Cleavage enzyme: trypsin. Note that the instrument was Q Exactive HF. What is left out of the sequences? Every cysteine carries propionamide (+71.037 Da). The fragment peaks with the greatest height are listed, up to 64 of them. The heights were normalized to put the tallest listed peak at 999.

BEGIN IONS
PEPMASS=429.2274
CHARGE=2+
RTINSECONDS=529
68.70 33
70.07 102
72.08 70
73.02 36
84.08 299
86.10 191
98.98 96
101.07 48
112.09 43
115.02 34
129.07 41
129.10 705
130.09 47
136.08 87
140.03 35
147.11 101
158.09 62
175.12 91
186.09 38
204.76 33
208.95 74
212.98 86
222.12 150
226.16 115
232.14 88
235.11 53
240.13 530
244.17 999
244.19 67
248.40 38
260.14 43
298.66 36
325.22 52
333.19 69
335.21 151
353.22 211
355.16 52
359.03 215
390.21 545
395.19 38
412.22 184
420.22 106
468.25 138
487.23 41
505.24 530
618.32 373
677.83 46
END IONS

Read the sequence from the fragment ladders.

Converting the precursor at m/z 429.2274 (2+) to neutral mass gives 856.440 Da.

y ladder, read from the C-terminal end, beginning with water plus a proton (19.018):
y1 175.12: +156.10 = R
y2 232.14: +57.02 = G
y3 333.19: +101.05 = T
y4 390.21: +57.02 = G
y5 505.24: +115.03 = D
y6 618.32: +113.08 = L/I
Gap from the last y ion to MH+: 239.13 = an unresolved gap

In the b series, reading runs from the N-terminus and begins at a proton (1.007):
b(n) 240.13: +239.12 = an unresolved gap
b(n) 353.22: +113.09 = L/I
b(n) 468.25: +115.03 = D

Together the steps give [239.12 Da]LDGTGR, with each open stretch written as its mass. Leu and Ile weigh the same, so both are written L.

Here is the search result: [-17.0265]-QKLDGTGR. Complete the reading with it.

239.12: [-17.0265]-QK, 239.127 by calculation
Total: 856.440 Da calculated, 856.440 Da from the precursor.

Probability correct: 0.99
Annotation: {"imm(K-NH3)": 84.08, "imm(L/I)": 86.10, "imm(Q)": 101.07, "imm(R-NH3)": 112.09, "y1-NH3": 158.09, "y1": 175.12, "b2-H2O": 222.12, "y2": 232.14, "b2": 240.13, "a3": 325.22, "y3": 333.19, "b3-H2O": 335.21, "b3": 353.22, "y4": 390.21, "parent-H2O++": 420.22, "b4": 468.25, "y5-H2O": 487.23, "y5": 505.24, "y6": 618.32}